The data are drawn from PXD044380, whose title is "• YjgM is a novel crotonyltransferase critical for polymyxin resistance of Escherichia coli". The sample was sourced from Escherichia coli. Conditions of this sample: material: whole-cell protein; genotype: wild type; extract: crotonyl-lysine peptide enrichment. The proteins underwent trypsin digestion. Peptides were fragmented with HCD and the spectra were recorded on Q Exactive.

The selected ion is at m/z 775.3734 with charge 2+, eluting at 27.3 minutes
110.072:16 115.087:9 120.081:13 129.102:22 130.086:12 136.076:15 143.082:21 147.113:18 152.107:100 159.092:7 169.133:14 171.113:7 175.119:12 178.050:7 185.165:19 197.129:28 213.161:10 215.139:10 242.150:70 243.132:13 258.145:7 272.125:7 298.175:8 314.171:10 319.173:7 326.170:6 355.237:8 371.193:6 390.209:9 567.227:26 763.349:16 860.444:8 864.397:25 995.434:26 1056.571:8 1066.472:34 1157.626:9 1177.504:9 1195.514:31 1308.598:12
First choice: AAVIEAMTK(+68.03)C(+57.02)MEK
ID confidence: high
Other candidates: none
PTMs: crotonylation on K9 and carbamidomethylation on C10
Elemental formula: C65H112N16O21S3
Calculated mass: 1548.7350 Da
Precursor error: -1.8 ppm
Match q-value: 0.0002
Protein's organism: Escherichia coli
Neutral mass: 1548.732 Da
Residues whose order the peaks leave open: C10-E12
Peak labels:
110.072 16 none
115.087 9 a2+
120.081 13 none
129.102 22 y1-H2O+
130.086 12 y1-NH3+
136.076 15 none
143.082 21 b2+
147.113 18 y1+
152.107 100 none
159.092 7 none
169.133 14 none
171.113 7 int(AV)
175.119 12 none
178.050 7 none
185.165 19 int(VI-CO)
197.129 28 none
213.161 10 int(VI)
215.139 10 int(IE-CO)
242.150 70 b3+
243.132 13 int(IE)
258.145 7 y2-H2O+
272.125 7 none
298.175 8 int(TK(+68.03))
314.171 10 int(IEA)
319.173 7 none
326.170 6 none
355.237 8 b4+
371.193 6 none
390.209 9 none
567.227 26 y4+
763.349 16 y5+
860.444 8 none
864.397 25 y6+
995.434 26 y7+
1056.571 8 none
1066.472 34 y8+
1157.626 9 none
1177.504 9 y9-H2O+
1195.514 31 y9+
1308.598 12 y10+